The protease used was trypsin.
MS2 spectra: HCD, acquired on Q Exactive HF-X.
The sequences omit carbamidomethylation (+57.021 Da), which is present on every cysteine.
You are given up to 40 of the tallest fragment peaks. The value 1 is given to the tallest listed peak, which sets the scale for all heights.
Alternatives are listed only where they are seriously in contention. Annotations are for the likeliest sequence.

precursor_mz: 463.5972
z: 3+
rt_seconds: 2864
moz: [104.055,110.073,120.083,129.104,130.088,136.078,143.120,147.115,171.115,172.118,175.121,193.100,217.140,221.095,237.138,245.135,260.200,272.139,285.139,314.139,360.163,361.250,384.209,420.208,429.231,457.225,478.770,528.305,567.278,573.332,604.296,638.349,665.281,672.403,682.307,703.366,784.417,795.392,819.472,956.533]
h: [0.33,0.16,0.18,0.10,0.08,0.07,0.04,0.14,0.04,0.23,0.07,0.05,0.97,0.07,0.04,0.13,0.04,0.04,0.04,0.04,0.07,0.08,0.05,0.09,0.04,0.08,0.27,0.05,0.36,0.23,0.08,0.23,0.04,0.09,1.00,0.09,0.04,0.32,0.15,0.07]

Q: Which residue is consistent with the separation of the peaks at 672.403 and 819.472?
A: They sit 147.069 apart, and that matches phenylalanine (F) (residue mass 147.068).

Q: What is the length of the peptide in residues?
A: Residue count: 12.

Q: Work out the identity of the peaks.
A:
immonium H	110.073
immonium F	120.083
y1-H2O	129.104
y1-NH3	130.088
immonium Y	136.078
a2	143.120
y1	147.115
b2	171.115
y2	260.200
internal PDT	314.139
y3	361.250
internal VHF	384.209
internal GYVH	457.225
y8^2	478.770
y9^2	528.305
y5	573.332
y11^2	638.349
y6	672.403
y7	819.472
y8	956.533

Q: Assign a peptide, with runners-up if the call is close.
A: IGYVHFVPDTLK
Est. probability: 99%
Competing matches: none found
Another precursor seems to contribute: MLDFMNR [z=2] - y1 175.121, b2 245.135, b3 360.163, y3 420.208, y4 567.278, y5 682.307, y6 795.392